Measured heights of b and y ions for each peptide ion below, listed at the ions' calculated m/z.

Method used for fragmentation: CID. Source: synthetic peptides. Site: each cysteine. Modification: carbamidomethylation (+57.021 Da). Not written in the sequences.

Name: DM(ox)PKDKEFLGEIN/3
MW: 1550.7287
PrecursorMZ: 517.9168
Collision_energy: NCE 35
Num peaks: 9
246.145 3 y2
263.070 4 b2
432.209 1 y4
504.229 1 b8^2
560.771 4 b9^2
589.282 1 b10^2
645.340 5 y11^2
653.803 10 b11^2
710.345 100 b12^2

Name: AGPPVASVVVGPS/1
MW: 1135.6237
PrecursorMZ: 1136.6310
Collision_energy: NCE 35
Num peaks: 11
422.240 5 b5
493.277 8 b6
644.361 2 y7
679.377 11 b8
715.398 4 y8
778.446 46 b9
877.514 100 b10
934.536 78 b11
1008.572 20 y11
1031.588 14 b12
1065.594 6 y12

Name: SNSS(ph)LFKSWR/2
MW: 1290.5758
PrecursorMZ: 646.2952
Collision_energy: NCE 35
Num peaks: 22
202.082 20 b2
289.114 7 b3
361.198 22 y2
362.200 4 y5^2
418.742 4 y6^2
422.684 1 b7^2
448.230 100 y3
466.200 1 b8^2
502.242 9 y7^2
545.758 21 y8^2
559.239 11 b9^2
569.197 3 b5
576.325 51 y4
602.779 10 y9^2
716.265 5 b6
723.394 52 y5
836.478 24 y6
844.360 7 b7
931.392 5 b8
1003.476 6 y7
1090.508 4 y8
1117.471 4 b9

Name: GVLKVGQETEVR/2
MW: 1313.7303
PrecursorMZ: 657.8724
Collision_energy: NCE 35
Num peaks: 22
270.181 4 b3
274.187 13 y2
341.716 2 b7^2
398.276 6 b4
403.230 2 y3
497.345 31 b5
504.278 9 y4
523.285 29 y9^2
554.366 4 b6
579.828 31 y10^2
629.362 3 y11^2
633.320 7 y5
682.425 2 b7
761.379 8 y6
811.467 4 b8
818.400 100 y7
912.515 2 b9
917.469 74 y8
1041.557 13 b10
1045.564 12 y9
1140.626 4 b11
1158.648 2 y10

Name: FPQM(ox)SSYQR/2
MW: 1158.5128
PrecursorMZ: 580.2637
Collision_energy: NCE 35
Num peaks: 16
175.119 3 y1
245.128 5 b2
303.178 5 y2
373.187 5 b3
458.203 9 y7^2
466.241 9 y3
506.729 100 y8^2
520.222 4 b4
553.273 10 y4
607.254 1 b5
640.305 21 y5
787.340 14 y6
857.350 1 b7
915.399 15 y7
985.408 3 b8
1012.452 3 y8

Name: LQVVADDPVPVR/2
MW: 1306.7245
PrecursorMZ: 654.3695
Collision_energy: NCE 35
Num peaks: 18
242.150 17 b2
274.187 11 y2
341.218 14 b3
341.698 4 y6^2
371.240 23 y3
434.730 2 y8^2
440.287 2 b4
470.309 100 y4
484.264 4 y9^2
511.324 2 b5
533.798 5 y10^2
567.361 3 y5
597.828 10 y11^2
626.351 59 b6
838.430 69 b8
967.521 39 y9
1034.552 15 b10
1066.589 55 y10

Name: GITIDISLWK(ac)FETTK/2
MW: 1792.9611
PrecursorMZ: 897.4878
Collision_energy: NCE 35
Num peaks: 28
272.160 1 b3
349.208 20 y3
385.245 2 b4
478.251 25 y4
500.271 8 b5
585.332 8 b10^2
591.314 2 y9^2
613.356 14 b6
625.319 50 y5
658.866 1 b11^2
700.388 6 b7
723.387 4 b12^2
761.911 5 y12^2
795.425 74 y6
812.435 12 y13^2
813.472 17 b8
824.435 4 b14^2
981.504 100 y7
999.551 14 b9
1094.588 16 y8
1169.656 19 b10
1181.620 51 y9
1294.704 11 y10
1316.725 16 b11
1409.731 19 y11
1445.767 18 b12
1546.815 5 b13
1647.863 3 b14

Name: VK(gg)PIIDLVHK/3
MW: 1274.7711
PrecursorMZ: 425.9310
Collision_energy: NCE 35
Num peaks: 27
147.113 5 y1
220.137 1 b3^2
248.666 25 y4^2
276.679 1 b4^2
284.172 10 y2
306.179 24 y5^2
333.221 3 b5^2
342.214 18 b2
362.721 21 y6^2
383.240 34 y3
390.734 6 b6^2
439.266 9 b3
447.276 2 b7^2
467.790 62 y8^2
496.324 33 y4
496.811 9 b8^2
552.350 95 b4
565.340 11 b9^2
588.859 6 y9^2
611.351 100 y5
665.434 10 b5
724.435 19 y6
780.461 19 b6
837.519 1 y7
893.545 3 b7
934.572 2 y8
992.614 3 b8

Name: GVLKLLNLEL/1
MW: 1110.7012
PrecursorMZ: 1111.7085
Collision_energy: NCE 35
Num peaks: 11
398.276 8 b4
511.360 18 b5
601.356 2 y5
624.444 34 b6
714.440 4 y6
738.487 21 b7
842.535 19 y7
851.571 100 b8
955.619 11 y8
980.614 96 b9
1054.687 14 y9

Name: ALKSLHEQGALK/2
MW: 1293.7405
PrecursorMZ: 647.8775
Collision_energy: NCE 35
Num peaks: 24
260.197 6 y2
313.223 4 b3
331.234 2 y3
388.255 11 y4
391.711 3 y7^2
400.255 10 b4
448.253 2 y8^2
482.764 6 b9^2
491.769 10 y9^2
513.340 18 b5
516.314 18 y5
518.283 6 b10^2
555.817 100 y10^2
574.825 22 b11^2
612.359 17 y11^2
779.441 17 b7
782.416 72 y7
895.500 36 y8
907.500 10 b8
964.521 19 b9
982.532 89 y9
1035.558 16 b10
1110.627 12 y10
1148.642 22 b11